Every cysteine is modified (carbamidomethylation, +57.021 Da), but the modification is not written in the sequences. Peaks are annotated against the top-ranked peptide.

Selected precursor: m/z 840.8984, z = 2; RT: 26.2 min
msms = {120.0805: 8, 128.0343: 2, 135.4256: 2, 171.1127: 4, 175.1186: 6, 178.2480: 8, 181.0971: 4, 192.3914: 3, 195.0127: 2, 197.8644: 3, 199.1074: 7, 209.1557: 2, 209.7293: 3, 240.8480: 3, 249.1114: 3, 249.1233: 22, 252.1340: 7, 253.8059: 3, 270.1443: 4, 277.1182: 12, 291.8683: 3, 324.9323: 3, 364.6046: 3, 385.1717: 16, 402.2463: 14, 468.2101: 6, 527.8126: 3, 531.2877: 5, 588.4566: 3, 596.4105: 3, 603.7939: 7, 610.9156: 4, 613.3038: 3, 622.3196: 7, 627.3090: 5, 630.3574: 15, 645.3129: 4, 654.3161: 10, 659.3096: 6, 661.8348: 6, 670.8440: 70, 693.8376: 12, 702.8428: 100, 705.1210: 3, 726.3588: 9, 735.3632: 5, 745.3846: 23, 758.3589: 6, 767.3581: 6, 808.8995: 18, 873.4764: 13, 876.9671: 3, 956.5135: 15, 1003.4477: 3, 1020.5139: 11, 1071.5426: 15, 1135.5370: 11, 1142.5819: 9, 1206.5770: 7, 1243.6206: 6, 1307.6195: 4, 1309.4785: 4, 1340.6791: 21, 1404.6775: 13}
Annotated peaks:
175.1186: y1
402.2463: y4
531.2877: y5
630.3574: y6
745.3846: y7
873.4764: y8
1020.5139: y9
1135.5370: y10
1206.5770: y11
603.7939: y11(2+)
1307.6195: y12
654.3161: y12(2+)
1404.6775: y13
702.8428: y13(2+)
767.3581: y14(2+)
277.1182: b2
956.5135: y9-CH4SO
1071.5426: y10-CH4SO
1142.5819: y11-CH4SO
1243.6206: y12-CH4SO
622.3196: y12-CH4SO(2+)
645.3129: y12-H2O(2+)
1340.6791: y13-CH4SO
670.8440: y13-CH4SO(2+)
693.8376: y13-H2O(2+)
735.3632: y14-CH4SO(2+)
758.3589: y14-H2O(2+)
249.1233: a2
808.8995: p-CH4SO(2+)
171.1127: internal-PT-CO
181.0971: internal-PT-H2O
199.1074: internal-PT
252.1340: internal-PTA-H2O
270.1443: internal-PTA
385.1717: internal-PTAD
120.0805: imm(F)
Proposed peptide: FEPTADM(+15.99)KDVEAGVR
Certainty: almost certain
Calculated monoisotopic mass: 1679.7825 Da; Precursor mass error: -0.1 ppm; Precursor neutral mass: 1679.782 Da

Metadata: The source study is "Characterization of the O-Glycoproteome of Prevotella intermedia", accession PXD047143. In terms of species, the sample is from Prevotella intermedia ATCC 25611 = DSM 20706. Sample conditions: strain: ATCC 25611. Protease: trypsin. Spectra from Orbitrap Fusion Lumos.